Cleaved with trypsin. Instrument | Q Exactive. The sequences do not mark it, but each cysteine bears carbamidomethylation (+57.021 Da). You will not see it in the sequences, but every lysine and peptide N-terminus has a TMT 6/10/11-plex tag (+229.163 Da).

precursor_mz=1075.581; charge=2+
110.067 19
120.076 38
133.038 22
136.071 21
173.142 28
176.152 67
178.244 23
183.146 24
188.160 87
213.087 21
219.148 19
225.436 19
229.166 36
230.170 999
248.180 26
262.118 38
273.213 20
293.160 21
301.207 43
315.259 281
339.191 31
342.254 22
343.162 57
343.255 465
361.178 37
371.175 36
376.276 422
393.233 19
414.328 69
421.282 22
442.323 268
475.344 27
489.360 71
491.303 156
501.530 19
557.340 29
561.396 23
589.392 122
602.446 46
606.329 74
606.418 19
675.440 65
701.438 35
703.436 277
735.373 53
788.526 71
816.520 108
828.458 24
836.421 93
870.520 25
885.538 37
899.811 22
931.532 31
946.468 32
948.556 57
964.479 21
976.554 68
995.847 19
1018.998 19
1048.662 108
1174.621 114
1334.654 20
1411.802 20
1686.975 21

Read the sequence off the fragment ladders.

The precursor has m/z 1075.581 and charge 2+, which gives a neutral mass of 2149.147 Da.

y ions: C-terminus first, starting mass water plus a proton (19.018):
y1 376.276: +357.258 = K(+229.16)
y2 491.303: +115.027 = D
y3 606.329: +115.026 = D
y4 735.373: +129.044 = E
y5 836.421: +101.048 = T
y6 964.479: +128.058 = Q
y8 1174.621: +210.142 = a gap, perhaps L/I + P
y9 1334.654: +160.033 = C(+57.02)
Beyond the last y ion, up to the whole peptide (MH+): 815.50 = a gap (residues unknown)

b ladder as read from the N-terminus, with a proton (1.007) as the base:
b1 343.255: +342.248 = L/I with the terminal +229.16
b2 442.323: +99.068 = V
b3 589.392: +147.069 = F
b4 703.436: +114.044 = N
b5 816.520: +113.084 = L/I
b6 976.554: +160.034 = C(+57.02)

From these steps alone: LVFNLC[210.142]QTEDDK. Leu and Ile weigh the same, so both are written L.

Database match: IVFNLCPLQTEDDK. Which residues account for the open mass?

210.142: PL, 210.137 by calculation
Its calculated mass is 2149.149 Da, and the precursor gives 2149.147.

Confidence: 99%
Peak identities:
| m/z | ion |
|---|---|
| 376.276 | y1 |
| 491.303 | y2 |
| 606.329 | y3 |
| 735.373 | y4 |
| 836.421 | y5 |
| 964.479 | y6 |
| 1174.621 | y8 |
| 1334.654 | y9 |
| 343.255 | b1 |
| 442.323 | b2 |
| 589.392 | b3 |
| 703.436 | b4 |
| 816.520 | b5 |
| 976.554 | b6 |
| 946.468 | y6-H2O |
| 315.259 | a1 |
| 414.328 | a2 |
| 561.396 | a3 |
| 675.440 | a4 |
| 788.526 | a5 |
| 948.556 | a6 |
| 262.118 | internal FN |
| 371.175 | internal LCP |
| 230.170 | tag ion |